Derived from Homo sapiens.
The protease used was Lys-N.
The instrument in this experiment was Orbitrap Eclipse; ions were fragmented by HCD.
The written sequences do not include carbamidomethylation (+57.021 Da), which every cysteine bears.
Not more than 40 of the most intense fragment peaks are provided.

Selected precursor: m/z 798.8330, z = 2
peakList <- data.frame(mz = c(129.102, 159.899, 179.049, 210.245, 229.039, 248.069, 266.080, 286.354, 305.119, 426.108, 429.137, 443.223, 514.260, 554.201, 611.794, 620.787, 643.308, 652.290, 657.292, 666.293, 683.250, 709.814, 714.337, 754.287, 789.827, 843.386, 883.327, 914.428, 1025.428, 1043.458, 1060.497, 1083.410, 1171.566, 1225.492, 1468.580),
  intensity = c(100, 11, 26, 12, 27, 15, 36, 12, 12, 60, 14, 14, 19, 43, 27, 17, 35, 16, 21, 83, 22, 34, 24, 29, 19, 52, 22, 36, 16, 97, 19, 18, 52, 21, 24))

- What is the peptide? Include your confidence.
  KGGEAAEAEAEKCSC
Chance of being right: 99%

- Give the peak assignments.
  1043.458 [b11+], 666.293 [b13++], 426.108 [y3+], 1171.566 [b12+], 843.386 [b9+], 554.201 [y4+], 914.428 [b10+], 266.080 [y2+], 643.308 [b7+], 709.814 [b14++], 754.287 [y6+], 179.049 [y1+], 1468.580 [y14+], 714.337 [b8+], 683.250 [y5+], 883.327 [y7+], 657.292 [b13-H2O++], 1225.492 [y11+], 514.260 [b6+], 789.827 [parent-H2O++], 1083.410 [y9+], 248.069 [y2-H2O+], 443.223 [b5+]

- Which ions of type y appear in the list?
  y1, y2, y3, y4, y5, y6, y7, y9, y11 and y14.

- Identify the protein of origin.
  Metallothionein-3 (MT3, P25713), residues 52 to 66.